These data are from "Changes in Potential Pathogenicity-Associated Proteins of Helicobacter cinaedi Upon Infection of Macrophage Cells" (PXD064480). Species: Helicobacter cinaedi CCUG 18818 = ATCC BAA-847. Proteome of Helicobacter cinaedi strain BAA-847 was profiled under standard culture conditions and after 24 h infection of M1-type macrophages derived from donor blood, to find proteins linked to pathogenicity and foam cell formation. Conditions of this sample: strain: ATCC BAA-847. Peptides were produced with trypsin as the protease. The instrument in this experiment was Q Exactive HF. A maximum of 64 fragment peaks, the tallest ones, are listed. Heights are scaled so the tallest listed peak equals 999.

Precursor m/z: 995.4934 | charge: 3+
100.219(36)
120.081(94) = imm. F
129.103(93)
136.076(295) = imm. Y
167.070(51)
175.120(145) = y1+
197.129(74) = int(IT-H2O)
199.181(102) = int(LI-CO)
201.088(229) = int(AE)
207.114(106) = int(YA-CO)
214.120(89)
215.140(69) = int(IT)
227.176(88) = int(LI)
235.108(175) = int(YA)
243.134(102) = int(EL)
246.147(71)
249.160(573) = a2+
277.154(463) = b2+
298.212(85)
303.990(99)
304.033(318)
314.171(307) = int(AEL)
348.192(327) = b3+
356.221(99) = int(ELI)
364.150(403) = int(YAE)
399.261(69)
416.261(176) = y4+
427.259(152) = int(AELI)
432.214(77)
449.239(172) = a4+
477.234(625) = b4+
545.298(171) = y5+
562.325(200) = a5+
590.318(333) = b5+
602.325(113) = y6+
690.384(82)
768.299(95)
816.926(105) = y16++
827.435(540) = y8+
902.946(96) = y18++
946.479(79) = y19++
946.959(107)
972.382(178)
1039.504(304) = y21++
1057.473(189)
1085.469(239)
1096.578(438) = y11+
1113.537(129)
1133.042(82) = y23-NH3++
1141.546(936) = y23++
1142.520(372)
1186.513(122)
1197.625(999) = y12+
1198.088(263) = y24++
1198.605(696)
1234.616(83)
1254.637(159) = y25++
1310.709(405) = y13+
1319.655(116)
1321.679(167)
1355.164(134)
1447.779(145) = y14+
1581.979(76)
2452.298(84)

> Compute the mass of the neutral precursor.
2983.458 Da. Working: subtract the proton mass 1.00728 from the m/z, then multiply by 3.

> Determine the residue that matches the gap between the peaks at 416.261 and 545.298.
Gap of 129.037 observed, consistent with residue mass 129.043 for glutamate (E).

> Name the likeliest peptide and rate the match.
IYAELIGFGESGDANHITTPAPQGEGALR [almost certain]

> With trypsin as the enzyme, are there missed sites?
The peptide contains none.

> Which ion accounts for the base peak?
The signal at m/z 1197.625 corresponds to y12+, namely the last 12 residues (TTPAPQGEGALR), charge 1+.

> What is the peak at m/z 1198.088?
That peak, m/z 1198.088, is y24++: the last 24 residues (IGFGESGDANHITTPAPQGEGALR), charge 2+.

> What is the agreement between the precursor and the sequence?
Error -3.1 ppm vs. calculated m/z 995.4965.